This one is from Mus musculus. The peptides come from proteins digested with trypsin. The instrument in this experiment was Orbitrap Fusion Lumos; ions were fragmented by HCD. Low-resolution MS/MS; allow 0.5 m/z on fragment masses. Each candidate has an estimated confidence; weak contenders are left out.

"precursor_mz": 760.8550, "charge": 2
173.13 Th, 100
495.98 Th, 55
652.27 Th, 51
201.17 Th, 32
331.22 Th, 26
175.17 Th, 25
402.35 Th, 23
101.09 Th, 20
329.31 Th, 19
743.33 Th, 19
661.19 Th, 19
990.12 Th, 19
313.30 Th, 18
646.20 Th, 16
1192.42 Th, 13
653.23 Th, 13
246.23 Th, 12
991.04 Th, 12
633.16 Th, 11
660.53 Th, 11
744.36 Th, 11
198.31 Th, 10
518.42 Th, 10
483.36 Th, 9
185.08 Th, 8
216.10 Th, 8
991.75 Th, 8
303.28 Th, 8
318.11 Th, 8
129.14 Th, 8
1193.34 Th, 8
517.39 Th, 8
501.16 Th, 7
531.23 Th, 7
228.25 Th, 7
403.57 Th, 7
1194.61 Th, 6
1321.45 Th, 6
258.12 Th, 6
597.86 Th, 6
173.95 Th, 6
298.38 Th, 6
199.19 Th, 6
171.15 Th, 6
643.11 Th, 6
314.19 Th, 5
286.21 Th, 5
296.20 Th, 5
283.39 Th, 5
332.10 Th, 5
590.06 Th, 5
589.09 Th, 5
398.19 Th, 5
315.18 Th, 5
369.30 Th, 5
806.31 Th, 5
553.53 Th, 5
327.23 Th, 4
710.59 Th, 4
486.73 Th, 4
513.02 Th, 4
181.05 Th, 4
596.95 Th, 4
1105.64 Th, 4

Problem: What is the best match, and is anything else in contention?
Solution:
1. TVQSDPSC[+57.0215]EDVKR - 99%

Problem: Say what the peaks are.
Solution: 173.13: a2, 175.17: y1, 201.17: b2, 286.21: y2-NH3, 303.28: y2, 329.31: b3, 398.19: b4-H2O, 402.35: y3, 495.98: y8(2+), 517.39: y4, 531.23: b5, 553.53: y9(2+), 596.95: y10(2+), 646.20: y5, 661.19: y11(2+), 710.59: y12(2+), 806.31: y6, 1105.64: y9, 1192.42: y10, 1193.34: y10 isotope